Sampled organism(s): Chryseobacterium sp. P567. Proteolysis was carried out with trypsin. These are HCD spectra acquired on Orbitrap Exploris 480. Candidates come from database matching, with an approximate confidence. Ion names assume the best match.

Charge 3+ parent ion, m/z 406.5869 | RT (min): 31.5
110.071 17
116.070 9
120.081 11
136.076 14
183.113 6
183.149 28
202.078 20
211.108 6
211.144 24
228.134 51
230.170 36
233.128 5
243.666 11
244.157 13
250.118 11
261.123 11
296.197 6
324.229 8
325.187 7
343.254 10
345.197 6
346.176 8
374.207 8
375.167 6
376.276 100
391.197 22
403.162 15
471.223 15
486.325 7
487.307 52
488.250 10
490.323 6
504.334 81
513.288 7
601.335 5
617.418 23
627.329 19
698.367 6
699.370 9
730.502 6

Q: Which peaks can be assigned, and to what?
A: 376.276 [y1+], 504.334 [y2+], 617.418 [y3+], 730.502 [y4+], 391.197 [b3+], 488.250 [b4+], 601.335 [b5+], 486.325 [y2-H2O+], 487.307 [y2-NH3+], 244.157 [y2-NH3++], 471.223 [b4-NH3+], 183.149 [internal PL-CO], 211.144 [internal PL], 324.229 [internal PLL], 136.076 [immonium Y], 230.170 [tag ion]

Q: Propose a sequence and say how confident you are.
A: {"VYQPLLQK(+229.16)": 0.95}